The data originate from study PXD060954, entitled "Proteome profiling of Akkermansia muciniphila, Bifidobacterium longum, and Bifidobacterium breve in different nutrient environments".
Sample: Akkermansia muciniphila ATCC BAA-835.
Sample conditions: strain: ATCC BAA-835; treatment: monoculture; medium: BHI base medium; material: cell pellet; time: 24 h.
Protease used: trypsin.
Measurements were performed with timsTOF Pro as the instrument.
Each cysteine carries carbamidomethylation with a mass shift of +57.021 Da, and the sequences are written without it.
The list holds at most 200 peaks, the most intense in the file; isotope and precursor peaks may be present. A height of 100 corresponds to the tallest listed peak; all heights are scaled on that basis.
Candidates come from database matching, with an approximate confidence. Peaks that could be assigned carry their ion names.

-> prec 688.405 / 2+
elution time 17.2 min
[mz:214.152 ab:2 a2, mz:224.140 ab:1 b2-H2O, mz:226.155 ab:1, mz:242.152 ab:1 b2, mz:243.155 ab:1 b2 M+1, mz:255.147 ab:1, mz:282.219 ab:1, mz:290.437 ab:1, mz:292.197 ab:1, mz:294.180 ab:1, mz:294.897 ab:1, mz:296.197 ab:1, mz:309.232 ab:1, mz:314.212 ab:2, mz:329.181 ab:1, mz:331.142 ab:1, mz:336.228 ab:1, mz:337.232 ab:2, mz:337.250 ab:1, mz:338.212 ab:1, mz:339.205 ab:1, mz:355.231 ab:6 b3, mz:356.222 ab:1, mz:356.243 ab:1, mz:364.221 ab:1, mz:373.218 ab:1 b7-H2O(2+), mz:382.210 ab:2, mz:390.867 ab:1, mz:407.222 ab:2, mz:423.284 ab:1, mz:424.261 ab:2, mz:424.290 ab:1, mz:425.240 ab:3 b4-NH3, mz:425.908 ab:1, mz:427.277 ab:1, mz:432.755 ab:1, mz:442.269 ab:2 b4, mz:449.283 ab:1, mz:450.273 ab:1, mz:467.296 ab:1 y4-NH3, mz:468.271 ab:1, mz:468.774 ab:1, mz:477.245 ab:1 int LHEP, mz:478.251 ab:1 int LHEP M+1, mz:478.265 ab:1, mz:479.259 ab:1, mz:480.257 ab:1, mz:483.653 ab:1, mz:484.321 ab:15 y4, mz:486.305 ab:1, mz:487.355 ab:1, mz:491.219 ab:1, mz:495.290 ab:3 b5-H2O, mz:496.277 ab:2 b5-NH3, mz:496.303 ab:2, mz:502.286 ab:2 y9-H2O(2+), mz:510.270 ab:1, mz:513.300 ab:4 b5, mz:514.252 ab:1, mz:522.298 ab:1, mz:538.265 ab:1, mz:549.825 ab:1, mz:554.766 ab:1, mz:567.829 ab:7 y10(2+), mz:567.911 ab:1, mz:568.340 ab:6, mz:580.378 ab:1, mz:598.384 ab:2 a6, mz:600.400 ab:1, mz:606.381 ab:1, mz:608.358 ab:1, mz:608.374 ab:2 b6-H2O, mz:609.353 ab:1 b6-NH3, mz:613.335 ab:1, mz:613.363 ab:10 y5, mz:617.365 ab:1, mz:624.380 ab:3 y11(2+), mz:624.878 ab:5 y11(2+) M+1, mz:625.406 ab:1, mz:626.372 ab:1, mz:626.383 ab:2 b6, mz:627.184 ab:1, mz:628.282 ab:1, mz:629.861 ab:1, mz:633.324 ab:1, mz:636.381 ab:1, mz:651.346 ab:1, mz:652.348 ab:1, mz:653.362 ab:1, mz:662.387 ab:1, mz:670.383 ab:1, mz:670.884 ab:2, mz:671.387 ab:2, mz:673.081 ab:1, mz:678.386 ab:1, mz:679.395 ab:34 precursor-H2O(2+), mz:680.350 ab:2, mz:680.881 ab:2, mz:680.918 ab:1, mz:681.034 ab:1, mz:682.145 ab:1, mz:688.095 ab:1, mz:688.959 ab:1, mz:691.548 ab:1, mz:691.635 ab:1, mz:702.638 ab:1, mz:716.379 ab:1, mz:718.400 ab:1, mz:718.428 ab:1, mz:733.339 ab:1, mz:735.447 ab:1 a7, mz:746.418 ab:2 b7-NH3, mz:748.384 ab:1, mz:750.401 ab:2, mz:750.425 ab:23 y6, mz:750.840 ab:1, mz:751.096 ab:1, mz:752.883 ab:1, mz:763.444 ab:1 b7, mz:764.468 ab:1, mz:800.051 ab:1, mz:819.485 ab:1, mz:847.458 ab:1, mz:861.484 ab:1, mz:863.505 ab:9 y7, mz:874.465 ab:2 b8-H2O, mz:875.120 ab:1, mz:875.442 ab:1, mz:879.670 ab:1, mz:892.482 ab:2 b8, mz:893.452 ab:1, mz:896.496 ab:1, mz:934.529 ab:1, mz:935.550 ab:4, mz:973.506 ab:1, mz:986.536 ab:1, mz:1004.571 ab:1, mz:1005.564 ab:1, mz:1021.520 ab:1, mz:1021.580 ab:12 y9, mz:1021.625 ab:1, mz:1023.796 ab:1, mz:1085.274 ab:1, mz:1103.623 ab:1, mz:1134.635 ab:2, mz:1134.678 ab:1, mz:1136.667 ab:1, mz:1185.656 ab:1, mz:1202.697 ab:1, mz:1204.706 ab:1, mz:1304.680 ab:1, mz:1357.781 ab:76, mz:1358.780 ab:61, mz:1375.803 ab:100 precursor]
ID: QLLSALHEPIVR (0.99)
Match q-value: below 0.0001
Protein match: Major facilitator superfamily MFS_1 (Amuc_1424, B2UKX3)
Position in protein: 442-453
Stretches of unproven order: P9-R12